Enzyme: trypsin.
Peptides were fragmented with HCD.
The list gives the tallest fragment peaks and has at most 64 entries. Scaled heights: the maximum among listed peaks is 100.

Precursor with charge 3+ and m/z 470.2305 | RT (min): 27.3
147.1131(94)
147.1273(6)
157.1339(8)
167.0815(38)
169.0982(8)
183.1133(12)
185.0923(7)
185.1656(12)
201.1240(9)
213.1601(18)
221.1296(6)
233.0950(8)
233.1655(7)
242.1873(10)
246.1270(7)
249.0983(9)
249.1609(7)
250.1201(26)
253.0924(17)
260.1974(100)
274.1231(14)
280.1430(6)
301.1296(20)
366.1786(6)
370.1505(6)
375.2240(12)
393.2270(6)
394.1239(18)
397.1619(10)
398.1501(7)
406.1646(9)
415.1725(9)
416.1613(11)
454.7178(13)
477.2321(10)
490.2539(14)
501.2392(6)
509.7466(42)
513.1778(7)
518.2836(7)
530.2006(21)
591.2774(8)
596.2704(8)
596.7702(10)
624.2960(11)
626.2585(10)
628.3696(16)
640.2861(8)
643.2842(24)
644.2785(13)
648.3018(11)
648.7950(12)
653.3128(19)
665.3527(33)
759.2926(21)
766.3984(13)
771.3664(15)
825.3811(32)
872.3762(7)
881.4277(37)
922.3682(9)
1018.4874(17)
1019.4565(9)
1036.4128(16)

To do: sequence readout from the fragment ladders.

Since the precursor at m/z 470.2305 has charge 3+, its neutral mass is 1407.670 Da.

y-ion series, C-terminus onward, starting at 19.018 (water plus a proton):
y1 147.1131: +128.0953 = K
y2 260.1974: +113.0843 = L/I
y3 375.2240: +115.0266 = D
y4 490.2539: +115.0299 = D
y5 653.3128: +163.0589 = Y
y6 766.3984: +113.0856 = L/I
y7 881.4277: +115.0293 = D
y8 1018.4874: +137.0597 = H
MH+ - last y ion: 390.19 = residues not identified by this step

Putting the steps together: (390.19 Da)HDLYDDLK. This is not a full sequence. L is written for L/I.

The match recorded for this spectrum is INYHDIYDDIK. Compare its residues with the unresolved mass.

390.19: INY, 390.190 by calculation
The whole peptide comes to 1407.667 Da, against 1407.670 measured.

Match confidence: high
What each peak is:
147.1131 y1
242.1873 y2-H2O
260.1974 y2
366.1786 internal HDI
375.2240 y3
394.1239 internal YDD
415.1725 internal NYH
490.2539 y4
509.7466 y8++
530.2006 internal NYHD
591.2774 y9++
626.2585 b5-NH3
643.2842 b5
648.3018 y10++
653.3128 y5
766.3984 y6
881.4277 y7
1018.4874 y8